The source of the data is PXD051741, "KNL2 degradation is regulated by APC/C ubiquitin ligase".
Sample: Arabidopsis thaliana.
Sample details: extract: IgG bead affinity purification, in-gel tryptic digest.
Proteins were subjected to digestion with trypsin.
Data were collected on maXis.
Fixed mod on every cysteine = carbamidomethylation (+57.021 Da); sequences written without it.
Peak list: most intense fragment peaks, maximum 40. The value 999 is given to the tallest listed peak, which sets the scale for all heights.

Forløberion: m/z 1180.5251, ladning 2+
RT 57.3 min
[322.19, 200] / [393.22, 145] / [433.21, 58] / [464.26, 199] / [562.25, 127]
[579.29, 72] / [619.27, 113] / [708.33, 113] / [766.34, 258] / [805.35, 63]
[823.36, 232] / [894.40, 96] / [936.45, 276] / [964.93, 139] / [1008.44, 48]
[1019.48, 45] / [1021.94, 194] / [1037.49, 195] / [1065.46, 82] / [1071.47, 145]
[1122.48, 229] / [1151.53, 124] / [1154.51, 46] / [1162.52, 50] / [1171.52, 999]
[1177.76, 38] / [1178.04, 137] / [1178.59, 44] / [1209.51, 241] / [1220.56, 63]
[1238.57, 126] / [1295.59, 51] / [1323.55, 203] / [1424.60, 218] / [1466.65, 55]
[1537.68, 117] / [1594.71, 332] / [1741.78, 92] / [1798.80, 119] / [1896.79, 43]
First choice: FAVDEGFGLTNSGGNADEDAAFR
Probability correct: 0.99
Alternatives: n/a
Calculated monoisotopic mass: 2359.0353 Da
Matched intensity: 93%
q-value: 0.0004
Observed mass: 2359.036 Da
Ions assigned:
y(2)	322.19
y(3)	393.22
b(4)	433.21
y(4)	464.26
b(5)	562.25
y(5)	579.29
b(6)	619.27
y(6)	708.33
b(7)	766.34
b(8)-H2O	805.35
b(8)	823.36
y(8)	894.40
b(9)	936.45
y(9)	1008.44
b(10)-H2O	1019.48
y(20)++	1021.94
b(10)	1037.49
y(10)	1065.46
y(21)++	1071.47
y(11)	1122.48
b(11)	1151.53
prec-H2O++	1171.52
y(12)	1209.51
b(12)-H2O	1220.56
b(12)	1238.57
b(13)	1295.59
y(13)	1323.55
y(14)	1424.60
b(15)	1466.65
b(16)	1537.68
y(16)	1594.71
y(17)	1741.78
y(18)	1798.80
b(19)	1896.79